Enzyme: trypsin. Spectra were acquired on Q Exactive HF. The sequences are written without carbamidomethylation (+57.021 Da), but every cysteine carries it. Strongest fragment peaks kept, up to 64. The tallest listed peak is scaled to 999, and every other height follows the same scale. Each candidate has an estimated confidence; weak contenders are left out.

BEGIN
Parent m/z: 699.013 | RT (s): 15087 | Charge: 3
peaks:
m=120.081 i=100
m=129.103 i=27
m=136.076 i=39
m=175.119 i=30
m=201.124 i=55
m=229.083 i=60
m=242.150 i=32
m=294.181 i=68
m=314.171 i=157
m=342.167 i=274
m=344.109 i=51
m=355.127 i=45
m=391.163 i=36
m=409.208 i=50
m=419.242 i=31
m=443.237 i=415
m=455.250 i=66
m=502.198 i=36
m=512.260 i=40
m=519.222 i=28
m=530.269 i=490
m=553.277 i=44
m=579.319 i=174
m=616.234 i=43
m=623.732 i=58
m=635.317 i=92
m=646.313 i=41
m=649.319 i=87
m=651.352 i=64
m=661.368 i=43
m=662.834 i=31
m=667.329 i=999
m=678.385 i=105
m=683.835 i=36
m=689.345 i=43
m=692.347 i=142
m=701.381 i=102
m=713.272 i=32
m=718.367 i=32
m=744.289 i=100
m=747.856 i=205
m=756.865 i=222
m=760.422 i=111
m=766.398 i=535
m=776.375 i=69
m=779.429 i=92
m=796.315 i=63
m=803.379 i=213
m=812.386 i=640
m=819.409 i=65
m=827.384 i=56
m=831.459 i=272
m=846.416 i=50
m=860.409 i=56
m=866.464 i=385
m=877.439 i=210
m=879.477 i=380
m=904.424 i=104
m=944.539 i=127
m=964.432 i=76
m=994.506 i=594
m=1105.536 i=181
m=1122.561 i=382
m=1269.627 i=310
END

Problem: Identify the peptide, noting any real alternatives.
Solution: [Acetyl]-ADILQENFQDLVHSPGGGR (99%)

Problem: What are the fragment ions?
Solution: 667.329 -> y7, 812.386 -> y15-NH3++, 994.506 -> y10, 766.398 -> y8, 530.269 -> y6, 443.237 -> y5, 1122.561 -> y11, 879.477 -> y9, 1269.627 -> y12, 342.167 -> b3, 756.865 -> y14++, 877.439 -> y16++, 747.856 -> y14-H2O++, 1105.536 -> y11-NH3, 314.171 -> a3, 692.347 -> y13++, 120.081 -> imm. F, 635.317 -> y12++, 649.319 -> y7-H2O, 455.250 -> b4, 229.083 -> b2, 553.277 -> y11-NH3++, 512.260 -> y6-H2O, 391.163 -> internal-ENF, 683.835 -> y13-NH3++, 242.150 -> internal-LQ, 175.119 -> y1, 519.222 -> internal-QENF

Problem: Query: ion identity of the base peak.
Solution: m/z 667.329 is assigned as y7, that is, the last 7 residues (HSPGGGR), charge 1+.